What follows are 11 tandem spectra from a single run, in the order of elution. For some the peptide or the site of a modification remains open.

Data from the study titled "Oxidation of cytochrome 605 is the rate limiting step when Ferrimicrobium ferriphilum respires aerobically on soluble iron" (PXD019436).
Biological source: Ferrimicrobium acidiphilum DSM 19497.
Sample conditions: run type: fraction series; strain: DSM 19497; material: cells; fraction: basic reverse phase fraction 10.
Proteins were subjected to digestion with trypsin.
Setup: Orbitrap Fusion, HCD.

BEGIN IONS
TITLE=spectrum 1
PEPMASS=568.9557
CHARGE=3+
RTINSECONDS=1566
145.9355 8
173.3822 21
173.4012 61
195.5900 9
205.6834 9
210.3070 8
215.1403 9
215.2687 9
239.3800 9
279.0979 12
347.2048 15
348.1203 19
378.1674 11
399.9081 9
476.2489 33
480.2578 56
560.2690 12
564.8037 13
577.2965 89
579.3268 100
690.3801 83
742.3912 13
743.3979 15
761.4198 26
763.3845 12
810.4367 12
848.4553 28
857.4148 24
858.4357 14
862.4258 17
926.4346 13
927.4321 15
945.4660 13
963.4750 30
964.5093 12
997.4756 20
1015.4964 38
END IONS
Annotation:
mz,ion
215.1403,int(LT)
279.0979,int(YD)
347.2048,y3
378.1674,int(VYD)
476.2489,y4
480.2578,b5
560.2690,y5-NH3
577.2965,y5
579.3268,b6
690.3801,y6
742.3912,b7
761.4198,y7
848.4553,y8
857.4148,b8
926.4346,b9-H2O
927.4321,b9-H2O iso1
945.4660,y9-H2O
963.4750,y9
997.4756,b10-H2O
1015.4964,b10
Shortlist:
1. HGSVVVYDSALTETAR (very strong, 99%)
Modified residues: none
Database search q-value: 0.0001
Order taken from the database: H1-V5, T14-R16

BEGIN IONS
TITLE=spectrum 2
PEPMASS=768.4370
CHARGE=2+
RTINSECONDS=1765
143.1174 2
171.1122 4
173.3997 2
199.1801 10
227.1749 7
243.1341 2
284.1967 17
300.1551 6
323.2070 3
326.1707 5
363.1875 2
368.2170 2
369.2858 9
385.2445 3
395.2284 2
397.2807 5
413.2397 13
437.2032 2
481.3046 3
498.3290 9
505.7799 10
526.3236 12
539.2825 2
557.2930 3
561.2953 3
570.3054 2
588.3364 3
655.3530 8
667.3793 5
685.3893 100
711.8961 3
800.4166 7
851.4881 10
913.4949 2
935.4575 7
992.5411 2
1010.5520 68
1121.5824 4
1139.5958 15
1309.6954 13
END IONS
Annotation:
mz,ion
143.1174,int(LG-CO)
171.1122,int(LG)
199.1801,a2
227.1749,b2
243.1341,int(LE)
284.1967,b3
300.1551,int(GLE)
323.2070,int(PPK)
326.1707,int(PID)
363.1875,y3
369.2858,a4
397.2807,b4
413.2397,int(LGLE)
498.3290,a5
505.7799,y9++
526.3236,b5
539.2825,int(PPKSE)
561.2953,y10-H2O++
570.3054,y10++
588.3364,y5
655.3530,y12++
667.3793,y6-H2O
685.3893,y6
711.8961,y13++
800.4166,y7
851.4881,b8
913.4949,y8
992.5411,y9-H2O
1010.5520,y9
1121.5824,y10-H2O
1139.5958,y10
1309.6954,y12
Shortlist:
1. LLGLEPIDPPKSEK (very strong, 99%)
Modified residues: none
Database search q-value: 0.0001
Order taken from the database: P10-K11, S12-K14

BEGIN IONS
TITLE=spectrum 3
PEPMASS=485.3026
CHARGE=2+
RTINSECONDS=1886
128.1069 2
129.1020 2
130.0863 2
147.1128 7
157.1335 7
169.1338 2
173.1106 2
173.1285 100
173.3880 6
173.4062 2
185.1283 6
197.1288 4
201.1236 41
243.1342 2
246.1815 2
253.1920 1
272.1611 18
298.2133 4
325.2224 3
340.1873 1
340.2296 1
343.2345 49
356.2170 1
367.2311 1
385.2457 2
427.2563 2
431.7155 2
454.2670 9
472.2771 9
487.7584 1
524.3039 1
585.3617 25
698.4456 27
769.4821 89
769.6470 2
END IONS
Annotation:
mz,ion
129.1020,y1-H2O
130.0863,y1-NH3
147.1128,y1
157.1335,int(LA-CO)
169.1338,int(PV-CO)
173.1285,a2
185.1283,int(LA)
197.1288,int(PV)
201.1236,b2
243.1342,int(LE)
246.1815,y2
272.1611,b3
298.2133,int(LAL)
325.2224,y3-H2O
340.1873,int(LEP)
343.2345,y3
356.2170,int(LLE)
367.2311,b4-H2O
385.2457,b4
427.2563,int(ALLE)
454.2670,y4-H2O
472.2771,y4
585.3617,y5
698.4456,y6
769.4821,y7
Shortlist:
1. SLALLEPVK (very strong, 99%)
Modified residues: none
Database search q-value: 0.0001
Order taken from the database: S1-L2

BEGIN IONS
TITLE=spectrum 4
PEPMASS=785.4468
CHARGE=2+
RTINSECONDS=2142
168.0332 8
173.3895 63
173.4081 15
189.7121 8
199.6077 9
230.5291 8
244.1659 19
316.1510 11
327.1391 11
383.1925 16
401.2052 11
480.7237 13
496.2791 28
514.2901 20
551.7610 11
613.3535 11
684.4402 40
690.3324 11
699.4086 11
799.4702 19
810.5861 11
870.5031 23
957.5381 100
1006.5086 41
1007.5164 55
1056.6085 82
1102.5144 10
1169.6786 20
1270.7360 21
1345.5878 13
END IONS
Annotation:
mz,ion
383.1925,b4-H2O
401.2052,b4
496.2791,b5-H2O
514.2901,b5
613.3535,b6
684.4402,y6
799.4702,y7
870.5031,y8
957.5381,y9
1056.6085,y10
1169.6786,y11
1270.7360,y12
Shortlist:
1. EVATLVSADPILVSR (very strong, 99%)
Modified residues: none
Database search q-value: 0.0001
Order taken from the database: E1-A3, P10-R15

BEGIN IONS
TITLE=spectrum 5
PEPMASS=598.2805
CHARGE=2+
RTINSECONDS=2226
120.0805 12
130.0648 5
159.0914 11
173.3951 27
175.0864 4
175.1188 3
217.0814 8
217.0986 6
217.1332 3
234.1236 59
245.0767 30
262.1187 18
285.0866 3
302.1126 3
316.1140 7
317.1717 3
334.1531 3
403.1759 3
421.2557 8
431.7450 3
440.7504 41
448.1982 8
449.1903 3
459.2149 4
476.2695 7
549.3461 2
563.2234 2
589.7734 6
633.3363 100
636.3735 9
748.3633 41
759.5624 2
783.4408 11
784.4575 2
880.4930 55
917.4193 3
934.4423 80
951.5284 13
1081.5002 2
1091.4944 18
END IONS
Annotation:
mz,ion
120.0805,immonium F
159.0914,immonium W
175.1188,y1
234.1236,a2
262.1187,b2
302.1126,int(WD)
317.1717,y5++
334.1531,int(FW)
421.2557,y3
448.1982,b3
459.2149,y7-NH3++
563.2234,b4
589.7734,precursor-NH3++
633.3363,y5
748.3633,y6
917.4193,y7-NH3
934.4423,y7
Shortlist:
1. NFWDPDFVR (very strong, 99%)
Modified residues: none
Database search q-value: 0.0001
Order taken from the database: N1-F2, P5-D6, F7-V8

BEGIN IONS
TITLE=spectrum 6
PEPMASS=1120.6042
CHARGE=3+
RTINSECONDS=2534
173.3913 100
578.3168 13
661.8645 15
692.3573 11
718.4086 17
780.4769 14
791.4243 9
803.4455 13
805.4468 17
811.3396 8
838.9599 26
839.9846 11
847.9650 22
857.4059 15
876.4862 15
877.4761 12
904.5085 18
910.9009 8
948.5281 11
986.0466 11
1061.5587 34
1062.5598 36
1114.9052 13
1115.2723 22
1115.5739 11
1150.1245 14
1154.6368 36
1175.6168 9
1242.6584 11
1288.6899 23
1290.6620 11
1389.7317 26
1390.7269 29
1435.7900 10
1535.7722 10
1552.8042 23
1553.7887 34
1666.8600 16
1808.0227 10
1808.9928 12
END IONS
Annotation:
mz,ion
578.3168,y6
661.8645,b13++
692.3573,y7
718.4086,b14++
780.4769,b8
803.4455,b16-H2O++
805.4468,y8
838.9599,b17-H2O++
847.9650,b17++
876.4862,y9
904.5085,b18++
986.0466,b19++
1061.5587,y11
1062.5598,y11 iso1
1150.1245,b22++
1154.6368,b11
1242.6584,b24++
1288.6899,y13
1290.6620,y25++
1389.7317,y14
1390.7269,y14 iso1
1435.7900,b14
1535.7722,y15-NH3
1552.8042,y15
1808.0227,b18
Shortlist:
1. LIARPAGTPNYPALSTAIYTNINAALNGSTSVK (strong, 90%)
Modified residues: none
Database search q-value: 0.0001
Order taken from the database: L1-T8, P9-Y11, P12-A13, S15-A17, N21-I22, N23-A24, G28-K33

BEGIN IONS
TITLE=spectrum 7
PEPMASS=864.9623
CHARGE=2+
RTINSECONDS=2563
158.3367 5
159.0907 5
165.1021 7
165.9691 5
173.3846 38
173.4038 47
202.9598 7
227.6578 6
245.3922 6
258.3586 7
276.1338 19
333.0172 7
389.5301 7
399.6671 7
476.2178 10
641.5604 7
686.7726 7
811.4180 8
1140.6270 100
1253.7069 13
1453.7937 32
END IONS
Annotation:
mz,ion
276.1338,b2
476.2178,b4
1140.6270,y10
1253.7069,y11
1453.7937,y13
Shortlist:
1. FQAELPALELEELAR (weak, 60%)

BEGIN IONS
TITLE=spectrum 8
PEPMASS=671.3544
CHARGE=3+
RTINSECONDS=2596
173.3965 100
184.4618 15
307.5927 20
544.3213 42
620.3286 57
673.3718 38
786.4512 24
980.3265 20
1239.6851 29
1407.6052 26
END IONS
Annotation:
mz,ion
544.3213,y5
620.3286,y11++
673.3718,y6
786.4512,y7
1239.6851,y11
Shortlist:
1. GEVLAAMTPLNELEANIAR (weak, 60%)

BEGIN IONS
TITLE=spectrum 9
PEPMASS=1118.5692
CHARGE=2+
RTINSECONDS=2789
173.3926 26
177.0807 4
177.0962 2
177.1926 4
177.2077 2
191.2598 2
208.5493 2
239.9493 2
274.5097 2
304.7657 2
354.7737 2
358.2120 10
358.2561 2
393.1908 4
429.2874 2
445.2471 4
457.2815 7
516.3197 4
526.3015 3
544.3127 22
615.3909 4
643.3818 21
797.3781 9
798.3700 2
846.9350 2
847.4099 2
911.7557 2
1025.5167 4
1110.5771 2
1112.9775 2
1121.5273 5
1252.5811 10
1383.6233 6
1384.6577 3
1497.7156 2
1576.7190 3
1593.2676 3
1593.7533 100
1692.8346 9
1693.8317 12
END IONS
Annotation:
mz,ion
358.2120,int(PFL)
393.1908,y3
445.2471,int(SPFL)
457.2815,int(PFLV)
516.3197,a5
526.3015,b5-H2O
544.3127,b5
643.3818,b6
797.3781,y15++
1025.5167,y19++
1121.5273,y11
1252.5811,y12
1383.6233,y13
1576.7190,y15-NH3
1593.7533,y15
1692.8346,y16
1693.8317,y16 iso1
Shortlist:
1. VSPFLVPLMMANSNAASISMR (strong, 90%)
Modified residues: none
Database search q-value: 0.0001
Order taken from the database: V1-S2, P3-L5, P7-L8, A11-I18, S19-R21

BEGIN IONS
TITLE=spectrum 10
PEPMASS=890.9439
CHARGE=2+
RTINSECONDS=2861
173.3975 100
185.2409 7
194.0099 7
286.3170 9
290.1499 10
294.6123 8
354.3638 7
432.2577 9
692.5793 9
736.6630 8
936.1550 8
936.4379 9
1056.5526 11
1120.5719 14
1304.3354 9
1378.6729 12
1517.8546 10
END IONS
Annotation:
mz,ion
290.1499,b3
432.2577,y4
936.4379,y8
1120.5719,y10
1378.6729,y12
Shortlist:
1. AAFLEEAIM[Oxidation]DLELGSR (strong, 90%)
Modified residues: oxidation on M9
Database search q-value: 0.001
Order taken from the database: A1-F3, A7-I8, M9-E12, L13-R16

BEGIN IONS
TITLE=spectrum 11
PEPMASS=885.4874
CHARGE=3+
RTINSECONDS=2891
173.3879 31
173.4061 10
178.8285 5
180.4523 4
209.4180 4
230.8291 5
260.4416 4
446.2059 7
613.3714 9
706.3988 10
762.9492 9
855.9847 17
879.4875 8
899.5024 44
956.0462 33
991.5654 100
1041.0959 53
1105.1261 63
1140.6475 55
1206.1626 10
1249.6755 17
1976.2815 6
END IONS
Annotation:
mz,ion
446.2059,b5
613.3714,y12++
706.3988,y14++
762.9492,y15++
855.9847,y16++
879.4875,precursor-H2O+++
899.5024,y17++
956.0462,y18++
991.5654,y19++
1041.0959,y20++
1105.1261,y21++
1140.6475,y22++
1206.1626,y23++
1249.6755,y24++
Shortlist:
1. GVSMAQVALSWLADRPAVSSVILGAR (strong, 90%)
Modified residues: none
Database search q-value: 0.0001
Order taken from the database: G1-V2, A13-D14, R15-R26